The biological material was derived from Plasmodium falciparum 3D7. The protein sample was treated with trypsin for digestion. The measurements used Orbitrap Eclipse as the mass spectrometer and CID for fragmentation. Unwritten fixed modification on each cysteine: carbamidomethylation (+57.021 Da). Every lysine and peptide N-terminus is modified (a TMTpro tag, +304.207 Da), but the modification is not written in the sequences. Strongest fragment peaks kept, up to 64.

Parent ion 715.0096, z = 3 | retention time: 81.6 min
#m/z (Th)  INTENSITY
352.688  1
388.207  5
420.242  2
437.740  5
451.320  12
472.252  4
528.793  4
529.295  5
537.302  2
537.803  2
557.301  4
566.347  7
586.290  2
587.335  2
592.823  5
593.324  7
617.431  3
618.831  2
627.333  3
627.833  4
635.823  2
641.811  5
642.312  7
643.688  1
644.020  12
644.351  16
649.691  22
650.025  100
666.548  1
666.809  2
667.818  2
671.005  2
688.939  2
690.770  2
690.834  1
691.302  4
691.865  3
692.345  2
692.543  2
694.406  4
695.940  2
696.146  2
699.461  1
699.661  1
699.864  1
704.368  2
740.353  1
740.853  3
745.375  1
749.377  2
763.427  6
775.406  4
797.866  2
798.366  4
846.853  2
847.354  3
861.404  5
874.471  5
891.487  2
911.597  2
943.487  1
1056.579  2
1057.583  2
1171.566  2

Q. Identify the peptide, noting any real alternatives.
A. DHFAVS[+79.9663]LQS[+79.9663]QDK
Estimated probability: 99%

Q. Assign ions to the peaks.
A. 451.320 -> y1, 566.347 -> y2, 694.406 -> y3, 861.404 -> y4, 420.242 -> b1, 557.301 -> b2, 704.368 -> b3, 352.688 -> b3^2, 775.406 -> b4, 388.207 -> b4^2, 874.471 -> b5, 437.740 -> b5^2, 641.811 -> b8^2, 846.853 -> b11^2, 763.427 -> y4-H3PO4, 891.487 -> y5-H3PO4, 1171.566 -> y7-H3PO4, 586.290 -> y7-H3PO4^2, 635.823 -> y8-H3PO4^2, 943.487 -> b6-H3PO4, 472.252 -> b6-H3PO4^2, 1056.579 -> b7-H3PO4, 528.793 -> b7-H3PO4^2, 592.823 -> b8-H3PO4^2, 740.353 -> b10-H3PO4^2, 797.866 -> b11-H3PO4^2, 593.324 -> b8-H3PO4^2+i, 642.312 -> b8^2+i, 847.354 -> b11^2+i, 1057.583 -> b7-H3PO4+i

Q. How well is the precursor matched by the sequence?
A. Referenced to the computed m/z of 715.0088, the error is +1.2 ppm.